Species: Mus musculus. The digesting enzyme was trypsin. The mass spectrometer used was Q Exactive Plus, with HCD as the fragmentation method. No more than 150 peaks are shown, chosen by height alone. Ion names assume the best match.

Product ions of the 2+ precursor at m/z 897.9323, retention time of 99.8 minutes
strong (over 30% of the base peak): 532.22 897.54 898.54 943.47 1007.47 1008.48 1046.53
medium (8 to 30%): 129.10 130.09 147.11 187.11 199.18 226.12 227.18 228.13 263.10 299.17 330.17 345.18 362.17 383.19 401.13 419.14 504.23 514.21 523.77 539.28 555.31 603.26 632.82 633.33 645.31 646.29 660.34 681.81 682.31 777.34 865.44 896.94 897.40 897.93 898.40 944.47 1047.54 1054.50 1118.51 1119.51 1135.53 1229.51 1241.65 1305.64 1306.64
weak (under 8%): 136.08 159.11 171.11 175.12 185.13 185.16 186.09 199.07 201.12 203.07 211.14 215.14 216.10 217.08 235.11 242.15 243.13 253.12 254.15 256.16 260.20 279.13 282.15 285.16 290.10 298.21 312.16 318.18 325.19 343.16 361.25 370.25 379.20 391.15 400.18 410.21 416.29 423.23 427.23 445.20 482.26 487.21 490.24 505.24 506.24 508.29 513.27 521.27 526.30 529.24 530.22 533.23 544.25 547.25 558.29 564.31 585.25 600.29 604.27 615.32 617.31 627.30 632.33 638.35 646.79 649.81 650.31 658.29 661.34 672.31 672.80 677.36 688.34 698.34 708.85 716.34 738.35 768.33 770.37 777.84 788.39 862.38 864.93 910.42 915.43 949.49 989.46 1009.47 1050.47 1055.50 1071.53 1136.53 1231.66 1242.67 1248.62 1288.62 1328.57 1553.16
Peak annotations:
147.11,y1+ +K
260.20,y2+ +L
361.25,y3+ +T
508.29,y4+ +M(ox)
910.42,y8+
1007.47,y9+ +P
1135.53,y10+ +Q
1248.62,y11+ +L
1305.64,y12+ +G
263.10,b2+ +FD
362.17,b3+ +V
490.24,b4+ +Q
547.25,b5+ +G
660.34,b6+ +L
788.39,b7+ +Q
129.10,y1-H2O+
130.09,y1-NH3+
943.47,y9-CH4SO+
989.46,y9-H2O+
1071.53,y10-CH4SO+
1118.51,y10-NH3+
1241.65,y12-CH4SO+
1288.62,y12-NH3+
529.24,b5-H2O+
530.22,b5-NH3+
235.11,a2+
897.93,prec++
285.16,internal VQG
299.17,internal QGL
343.16,internal DVQ
400.18,internal DVQG
427.23,internal QGLQ
661.34,b6+ isotope
944.47,y9-CH4SO+ isotope
1008.48,y9+ isotope
1009.47,y9+ 2nd isotope
1119.51,y10-NH3+ isotope
1306.64,y12+ isotope
Possible peptides:
- FDVQGLQPSGEEM(ox)TLK | 99%
Modifications: oxidation on M13
Formula: C77H123N19O28S
Intensity explained: 34%
Precursor neutral mass: 1793.850 Da
Order not fixed by the main ion series: F1-D2, S9-E12